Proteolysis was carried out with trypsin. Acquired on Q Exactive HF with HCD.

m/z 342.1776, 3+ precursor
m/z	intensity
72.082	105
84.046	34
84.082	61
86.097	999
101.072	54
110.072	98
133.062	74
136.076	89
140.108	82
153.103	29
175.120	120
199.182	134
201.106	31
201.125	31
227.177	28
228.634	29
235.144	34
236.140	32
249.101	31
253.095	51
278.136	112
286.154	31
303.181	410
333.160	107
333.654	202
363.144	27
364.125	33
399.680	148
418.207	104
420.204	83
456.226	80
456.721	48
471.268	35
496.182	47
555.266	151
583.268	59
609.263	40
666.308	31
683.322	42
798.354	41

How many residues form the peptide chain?
8 residues.

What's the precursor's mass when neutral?
Take the m/z, subtract 1.00728, multiply what remains by 3, and you get 1023.511 Da.

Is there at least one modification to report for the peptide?
Nope.

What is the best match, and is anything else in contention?
#1 LLDQHDQR, 0.99

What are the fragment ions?
- imm Q-NH3, 84.046
- imm L/I, 86.097
- imm Q, 101.072
- imm H, 110.072
- y1, 175.120
- a2, 199.182
- b2, 227.177
- internal HD, 253.095
- y4(2+), 278.136
- y2-NH3, 286.154
- y2, 303.181
- y5-H2O(2+), 333.160
- y5-NH3(2+), 333.654
- y6(2+), 399.680
- y3, 418.207
- y7(2+), 456.226
- internal DQHD, 496.182
- y4, 555.266
- y5, 683.322
- y6, 798.354